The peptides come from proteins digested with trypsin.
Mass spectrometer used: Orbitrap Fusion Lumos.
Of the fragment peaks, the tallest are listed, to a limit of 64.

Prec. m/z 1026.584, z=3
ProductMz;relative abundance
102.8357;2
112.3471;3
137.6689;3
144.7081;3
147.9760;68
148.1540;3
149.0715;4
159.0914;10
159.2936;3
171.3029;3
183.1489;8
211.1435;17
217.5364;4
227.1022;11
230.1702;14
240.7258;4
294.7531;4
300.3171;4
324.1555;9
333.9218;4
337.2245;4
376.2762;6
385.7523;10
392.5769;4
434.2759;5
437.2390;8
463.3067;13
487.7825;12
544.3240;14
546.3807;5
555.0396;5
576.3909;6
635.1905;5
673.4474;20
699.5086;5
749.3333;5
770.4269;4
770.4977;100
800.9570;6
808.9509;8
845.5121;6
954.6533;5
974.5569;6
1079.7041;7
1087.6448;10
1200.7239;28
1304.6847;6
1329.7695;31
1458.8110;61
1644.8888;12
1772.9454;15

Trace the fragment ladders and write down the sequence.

The precursor has m/z 1026.584 and charge 3+, which gives a neutral mass of 3076.730 Da.

The y ions, taken from the C-terminus, build up from water plus a proton (19.018):
y1 376.2762: +357.2584 = K(+229.16)
y2 463.3067: +87.0305 = S
y3 576.3909: +113.0842 = L/I
y4 673.4474: +97.0565 = P
y5 770.4977: +97.0503 = P
y? 1079.7041: +309.2064 = an unassigned stretch
Difference between MH+ and the last y ion: 1998.03 = an unassigned stretch

b ladder (N-terminus first), start = proton (1.007):
b? 845.5121: +844.5048 = an unassigned stretch
b? 974.5569: +129.0448 = E
b? 1087.6448: +113.0879 = L/I
b? 1200.7239: +113.0791 = L/I
b? 1329.7695: +129.0456 = E
b? 1458.8110: +129.0415 = E
b? 1644.8888: +186.0778 = W
b? 1772.9454: +128.0566 = Q

From b 1772.9454, y 1079.7041 and the neutral mass: 226.10 = a gap that may be E + P (this step gives no order)

Putting the steps together: [844.5048 Da]ELLEEWQ[226.10 Da][309.2064 Da]PPLSK[+229.1629]. This is not a full sequence. Mass does not tell L from I, so L stands for either.

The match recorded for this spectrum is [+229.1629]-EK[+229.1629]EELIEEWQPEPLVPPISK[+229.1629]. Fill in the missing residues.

Gap 844.5048 -> [+229.1629]-EK[+229.1629]E (844.506)
Gap 226.10 -> PE (226.095)
Gap 309.2064 -> PLV (309.205)
Total: 3076.730 Da calculated, 3076.730 Da from the precursor.

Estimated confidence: 99%
Assignments:
W immonium	159.0914
PL-CO internal	183.1489
PL internal	211.1435
PE internal	227.1022
intact tag	230.1702
PEP internal	324.1555
y4 2+	337.2245
y1	376.2762
y5 2+	385.7523
PEPL internal	437.2390
y2	463.3067
b4 2+	487.7825
b5 2+	544.3240
y3	576.3909
y4	673.4474
y5	770.4977
b3	845.5121
b4	974.5569
y8	1079.7041
b5	1087.6448
b6	1200.7239
b7	1329.7695
b8	1458.8110
b9	1644.8888
b10	1772.9454